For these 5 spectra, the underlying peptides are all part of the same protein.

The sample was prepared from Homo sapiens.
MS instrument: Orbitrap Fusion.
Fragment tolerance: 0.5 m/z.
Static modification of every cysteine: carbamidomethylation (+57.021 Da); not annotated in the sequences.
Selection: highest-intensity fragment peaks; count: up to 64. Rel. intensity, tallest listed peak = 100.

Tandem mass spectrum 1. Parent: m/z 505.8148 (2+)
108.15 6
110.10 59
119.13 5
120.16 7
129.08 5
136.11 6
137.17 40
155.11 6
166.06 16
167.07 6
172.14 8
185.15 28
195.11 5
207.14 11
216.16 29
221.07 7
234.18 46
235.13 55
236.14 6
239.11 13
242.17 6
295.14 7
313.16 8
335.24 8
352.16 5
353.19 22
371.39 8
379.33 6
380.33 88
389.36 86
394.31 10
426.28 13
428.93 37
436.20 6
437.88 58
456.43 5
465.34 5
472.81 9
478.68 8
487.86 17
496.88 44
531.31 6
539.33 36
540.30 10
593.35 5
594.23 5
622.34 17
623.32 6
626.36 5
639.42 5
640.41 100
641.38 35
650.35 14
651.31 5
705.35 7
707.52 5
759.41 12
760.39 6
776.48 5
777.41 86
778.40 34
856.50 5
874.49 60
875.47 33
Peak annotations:
  185.15 y1 +R(+10.01)
  313.16 y2 +Q
  426.28 y3 +L
  539.33 y4 +L
  640.41 y5 +T
  777.41 y6 +H
  389.36 y6²⁺
  874.49 y7 +P
  437.88 y7²⁺
  234.18 b2 +K(+8.01)P
  371.39 b3 +H
  295.14 y2-H2O
  622.34 y5-H2O
  759.41 y6-H2O
  856.50 y7-H2O
  216.16 b2-H2O
  353.19 b3-H2O
  496.88 precursor-H2O²⁺
  110.10 imm H
  540.30 y4 M+1
  641.38 y5 M+1
  778.40 y6 M+1
  875.47 y7 M+1
First choice: K(+8.01)PHTLLQR(+10.01) (confidence 99%)

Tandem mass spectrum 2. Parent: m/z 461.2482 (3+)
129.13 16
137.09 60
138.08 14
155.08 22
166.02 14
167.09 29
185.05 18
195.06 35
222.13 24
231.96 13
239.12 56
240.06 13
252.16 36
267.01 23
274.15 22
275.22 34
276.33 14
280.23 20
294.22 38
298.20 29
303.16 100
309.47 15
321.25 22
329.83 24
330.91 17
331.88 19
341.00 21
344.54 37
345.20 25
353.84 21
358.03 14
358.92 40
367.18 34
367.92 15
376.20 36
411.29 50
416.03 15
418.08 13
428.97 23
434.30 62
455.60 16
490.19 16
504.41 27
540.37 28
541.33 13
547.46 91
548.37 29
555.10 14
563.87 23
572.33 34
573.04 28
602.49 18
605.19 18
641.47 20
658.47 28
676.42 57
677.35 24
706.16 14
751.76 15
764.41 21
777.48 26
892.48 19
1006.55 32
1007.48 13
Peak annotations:
  155.08 y1 +K(+8.01)
  321.25 y2 +R(+10.01)
  434.30 y3 +I
  547.46 y4 +L
  274.15 y4²⁺
  676.42 y5 +E
  777.48 y6 +T
  892.48 y7 +D
  1006.55 y8 +N
  572.33 y9²⁺ +H
  239.12 b2 +TH
  376.20 b3 +H
  490.19 b4 +N
  605.19 b5 +D
  353.84 b6²⁺ +T
  418.08 b7²⁺ +E
  137.09 y1-H2O
  294.22 b5-H2O²⁺
  303.16 b5²⁺ or y2-H2O
  548.37 y4 M+1
  677.35 y5 M+1
  1007.48 y8 M+1
First choice: THHNDTELIR(+10.01)K(+8.01) (confidence 99%)

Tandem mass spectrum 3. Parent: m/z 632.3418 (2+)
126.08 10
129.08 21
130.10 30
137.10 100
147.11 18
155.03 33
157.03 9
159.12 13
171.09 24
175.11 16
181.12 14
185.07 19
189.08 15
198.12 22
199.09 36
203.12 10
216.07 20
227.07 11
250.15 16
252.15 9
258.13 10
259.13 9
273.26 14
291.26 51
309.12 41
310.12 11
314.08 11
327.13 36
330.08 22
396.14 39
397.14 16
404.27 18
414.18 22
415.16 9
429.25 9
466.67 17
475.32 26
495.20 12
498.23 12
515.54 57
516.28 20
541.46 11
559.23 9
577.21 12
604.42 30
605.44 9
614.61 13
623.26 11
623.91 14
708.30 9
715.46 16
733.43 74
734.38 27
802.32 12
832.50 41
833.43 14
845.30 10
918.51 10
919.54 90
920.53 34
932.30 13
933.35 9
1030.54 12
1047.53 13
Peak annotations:
  155.03 y1 +K(+8.01)
  291.26 y2 +K(+8.01)
  404.27 y3 +L
  475.32 y4 +A
  604.42 y5 +E
  733.43 y6 +E
  832.50 y7 +V
  919.54 y8 +S
  1047.53 y9 +Q
  137.10 y1-H2O
  273.26 y2-H2O
  715.46 y6-H2O
  1030.54 y9-NH3
  199.09 b2-H2O
  327.13 b3-H2O
  414.18 b4-H2O
  189.08 a2
  623.26 precursor-H2O²⁺
  605.44 y5 M+1
  734.38 y6 M+1
  833.43 y7 M+1
  920.53 y8 M+1
First choice: ESQSVEEALK(+8.01)K(+8.01) (confidence 99%)

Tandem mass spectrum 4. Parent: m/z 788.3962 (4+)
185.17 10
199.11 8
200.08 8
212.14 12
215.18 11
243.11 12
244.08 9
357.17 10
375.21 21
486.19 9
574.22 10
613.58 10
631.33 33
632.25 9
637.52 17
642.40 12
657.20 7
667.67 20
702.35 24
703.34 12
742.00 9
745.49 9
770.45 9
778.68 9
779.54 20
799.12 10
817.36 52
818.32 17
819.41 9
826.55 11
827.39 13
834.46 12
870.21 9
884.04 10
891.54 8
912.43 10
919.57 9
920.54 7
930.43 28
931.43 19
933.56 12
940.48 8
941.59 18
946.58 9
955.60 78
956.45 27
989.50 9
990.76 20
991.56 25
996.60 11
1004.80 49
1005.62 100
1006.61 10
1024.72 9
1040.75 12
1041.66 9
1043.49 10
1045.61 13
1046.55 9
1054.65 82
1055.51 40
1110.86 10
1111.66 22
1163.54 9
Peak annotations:
  212.14 y2 +GK(+8.01)
  375.21 y3 +Y
  574.22 y5 +AQ
  631.33 y6 +G
  702.35 y7 +A
  817.36 y8 +D
  930.43 y9 +L
  1043.49 y10 +I
  243.11 b2 +LE
  357.17 b3 +N
  657.20 b7
  770.45 b8 +L
  745.49 b14²⁺
  827.39 b15²⁺ +Y
  955.60 b18²⁺ +EGA
  1004.80 b19²⁺ +V
  1054.65 b20²⁺ +V
  486.19 y4-NH3
  912.43 y9-H2O
  946.58 b18-H2O²⁺
  1045.61 b20-H2O²⁺
  632.25 y6 M+1
  703.34 y7 M+1
  818.32 y8 M+1
  931.43 y9 M+1
First choice: LENAGGDLK(+8.01)DGHHHYEGAVVILDAGAQYGK(+8.01) (confidence 99%)

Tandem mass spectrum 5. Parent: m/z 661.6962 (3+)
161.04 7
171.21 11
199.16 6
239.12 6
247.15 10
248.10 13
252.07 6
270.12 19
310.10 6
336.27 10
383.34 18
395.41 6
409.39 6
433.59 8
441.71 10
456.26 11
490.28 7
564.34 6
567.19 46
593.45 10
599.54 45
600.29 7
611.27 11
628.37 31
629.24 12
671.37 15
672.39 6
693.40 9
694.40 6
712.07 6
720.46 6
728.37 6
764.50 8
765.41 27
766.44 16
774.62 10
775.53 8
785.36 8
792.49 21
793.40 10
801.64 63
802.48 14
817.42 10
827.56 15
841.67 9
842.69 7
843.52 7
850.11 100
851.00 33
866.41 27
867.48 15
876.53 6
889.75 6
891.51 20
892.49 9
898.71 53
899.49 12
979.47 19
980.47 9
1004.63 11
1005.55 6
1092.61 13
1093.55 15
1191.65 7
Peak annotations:
  270.12 y2 +DK(+8.01)
  456.26 y4 +SV
  628.37 y6 +GD
  765.41 y7 +H
  383.34 y7²⁺
  866.41 y8 +T
  979.47 y9 +L
  490.28 y9²⁺
  1092.61 y10 +L
  1191.65 y11 +V
  171.21 b2 +GL
  564.34 b5 +QK(+8.01)E
  693.40 b6 +E
  792.49 b7 +V
  891.51 b8 +V
  1004.63 b9 +L
  252.07 y2-H2O
  611.27 y6-NH3
  629.24 y6 M+1
  766.44 y7 M+1
  793.40 b7 M+1
  867.48 y8 M+1
  892.49 b8 M+1
  980.47 y9 M+1
  1005.55 b9 M+1
First choice: GLQK(+8.01)EEVVLLTHGDSVDK(+8.01) (confidence 99%)

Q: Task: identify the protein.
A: GMP synthase [glutamine-hydrolyzing] (GMPS, P49915).

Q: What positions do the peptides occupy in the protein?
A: LENAGGDLKDGHHHYEGAVVILDAGAQYGK (10-39), GLQKEEVVLLTHGDSVDK (142-159), ESQSVEEALKK (279-289), THHNDTELIRK (390-400), KPHTLLQR (478-485).

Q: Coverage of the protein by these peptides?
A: 78 of 693 residues, which is 11%.